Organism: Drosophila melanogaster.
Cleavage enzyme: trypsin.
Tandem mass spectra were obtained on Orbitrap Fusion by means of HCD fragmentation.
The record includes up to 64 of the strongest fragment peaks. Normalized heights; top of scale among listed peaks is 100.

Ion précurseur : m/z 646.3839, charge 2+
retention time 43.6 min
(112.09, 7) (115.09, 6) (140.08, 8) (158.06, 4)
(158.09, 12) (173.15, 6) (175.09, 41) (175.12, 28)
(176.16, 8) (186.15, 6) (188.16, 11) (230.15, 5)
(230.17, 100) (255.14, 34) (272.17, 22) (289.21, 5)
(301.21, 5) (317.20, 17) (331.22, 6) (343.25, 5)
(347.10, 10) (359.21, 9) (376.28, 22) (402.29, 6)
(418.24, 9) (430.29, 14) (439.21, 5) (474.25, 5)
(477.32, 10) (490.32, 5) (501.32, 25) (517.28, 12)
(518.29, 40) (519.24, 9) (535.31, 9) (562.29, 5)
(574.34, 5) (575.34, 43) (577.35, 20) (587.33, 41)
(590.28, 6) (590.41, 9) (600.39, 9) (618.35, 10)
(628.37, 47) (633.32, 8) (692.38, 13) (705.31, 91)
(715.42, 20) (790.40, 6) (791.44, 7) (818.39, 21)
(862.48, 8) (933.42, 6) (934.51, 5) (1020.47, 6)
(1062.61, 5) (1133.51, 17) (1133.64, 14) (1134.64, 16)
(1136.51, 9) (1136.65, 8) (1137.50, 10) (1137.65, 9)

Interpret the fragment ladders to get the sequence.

The neutral mass of the precursor (m/z 646.3839, 2+) is 1290.753 Da.

Starting from water plus a proton (19.018), the y series reads from the C-terminus:
y1 376.28: +357.26 = K(+229.16)
y2 490.32: +114.04 = N
y3 577.35: +87.03 = S
y4 692.38: +115.03 = D
y5 791.44: +99.06 = V
y6 862.48: +71.04 = A
From the last y ion up to MH+: 429.28 = possibly L/I + S, or T + V, after taking off the terminal +229.16 (order not shown)

b fragments, read from the N-terminus, starting with one proton (1.007):
b1 317.20: +316.19 = S with the terminal +229.16
b2 430.29: +113.09 = L/I
b3 501.32: +71.03 = A
b4 600.39: +99.07 = V
b5 715.42: +115.03 = D
How far from the last b ion to MH+ minus water? 558.33 = a stretch that the mass alone does not identify

Record: peptide [TMT6plex]-SLAVDSNK[TMT6plex], matched; mass 1290.755 Da, calculated. Note that the steps do not separate L from I.

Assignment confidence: 99%
Identified fragments:
- intact tag, 230.17
- a1, 289.21
- b1, 317.20
- y1, 376.28
- a2, 402.29
- b2, 430.29
- y2, 490.32
- b3, 501.32
- y3, 577.35
- b4, 600.39
- y4, 692.38
- b5, 715.42
- y5, 791.44
- y6, 862.48